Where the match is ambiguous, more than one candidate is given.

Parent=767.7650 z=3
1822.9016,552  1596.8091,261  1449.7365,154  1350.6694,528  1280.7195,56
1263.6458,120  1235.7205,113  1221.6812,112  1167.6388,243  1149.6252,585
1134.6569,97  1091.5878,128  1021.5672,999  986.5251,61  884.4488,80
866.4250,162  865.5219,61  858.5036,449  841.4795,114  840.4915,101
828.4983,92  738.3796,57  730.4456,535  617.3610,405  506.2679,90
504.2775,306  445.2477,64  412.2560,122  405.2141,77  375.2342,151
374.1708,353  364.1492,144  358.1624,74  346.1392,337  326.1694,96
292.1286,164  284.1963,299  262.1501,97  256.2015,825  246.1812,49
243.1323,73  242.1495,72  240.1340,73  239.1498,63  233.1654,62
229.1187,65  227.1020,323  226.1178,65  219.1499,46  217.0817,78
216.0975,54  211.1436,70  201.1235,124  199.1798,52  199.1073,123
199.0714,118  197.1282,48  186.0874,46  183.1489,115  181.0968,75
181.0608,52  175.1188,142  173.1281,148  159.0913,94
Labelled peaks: 1021.5672 = y8 | 256.2015 = a2 | 1149.6252 = b10-H2O | 730.4456 = y6 | 858.5036 = y7 | 617.3610 = y5 | 504.2775 = y4 | 284.1963 = b2 | 1167.6388 = b10 | 292.1286 = internal-YQ | 375.2342 = y3 | 173.1281 = internal-SI-CO | 175.1188 = y1 | 201.1235 = internal-SI | 412.2560 = b3 | 183.1489 = internal-PL-CO | 841.4795 = y7-NH3 | 1221.6812 = y10 | 840.4915 = y7-H2O | 262.1501 = y2 | 1134.6569 = y9 | 326.1694 = internal-PLD | 405.2141 = internal-IYQ | 243.1323 = internal-IE | 242.1495 = internal-LQ | 211.1436 = internal-PL | 229.1187 = internal-LD | 1280.7195 = b11 | 216.0975 = internal-SQ
Matches: {"[Carbamidomethyl]-LLQKPLDSQSIYQLIEISR": "65%"}
Measured neutral mass: 2300.273 Da

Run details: Sample species: Mus musculus. The sample: strain: NOD; material: pancreatic islets. Digestion was done with trypsin. The peptides were measured on timsTOF. These are deconvoluted peaks, so an ion of higher charge, the precursor included, can appear at its 1+ m/z.